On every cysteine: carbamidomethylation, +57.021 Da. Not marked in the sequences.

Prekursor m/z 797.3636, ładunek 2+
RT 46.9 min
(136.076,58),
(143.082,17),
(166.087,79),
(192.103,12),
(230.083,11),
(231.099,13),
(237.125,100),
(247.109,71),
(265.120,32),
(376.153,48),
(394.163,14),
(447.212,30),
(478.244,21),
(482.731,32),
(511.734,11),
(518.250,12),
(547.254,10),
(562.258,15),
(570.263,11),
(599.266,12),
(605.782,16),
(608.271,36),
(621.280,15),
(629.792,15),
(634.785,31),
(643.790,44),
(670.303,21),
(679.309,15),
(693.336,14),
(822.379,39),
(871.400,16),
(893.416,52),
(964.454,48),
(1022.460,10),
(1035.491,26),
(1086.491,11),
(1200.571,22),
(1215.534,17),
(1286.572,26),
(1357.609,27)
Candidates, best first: {"YTEPGSHVSQEAAAF": "firm, 99%"}
Modified residues: none; Formula: C70H100N18O25; Calculated mass: 1592.7107 Da; Intensity explained: 66%; Backbone bonds with an ion: 8 of 14; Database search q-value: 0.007; Protein: Collagen alpha-1(XV) chain (COL15A1, P39059); Order taken from the database: Y1-T2, P4-V8, S9-Q10
Fragment assignments: immonium Y 136.076; internal-AA 143.082; y1 166.087; internal-TE 231.099; y2 237.125; b2-H2O 247.109; b2 265.120; b3-H2O 376.153; b3 394.163; internal-PGSHV 478.244; b11-H2O++ 599.266; b11++ 608.271; b12-H2O++ 634.785; b12++ 643.790; b13-H2O++ 670.303; b13++ 679.309; b8 871.400; b10 1086.491; y12 1200.571; b11 1215.534; b12 1286.572; b13 1357.609

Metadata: The sample derives from Homo sapiens. Experimental condition: method: Orbitrap Fusion Lumos, chymotrypsin digest, EThcD. The proteins underwent chymotrypsin digestion. Fragment ions were generated by HCD.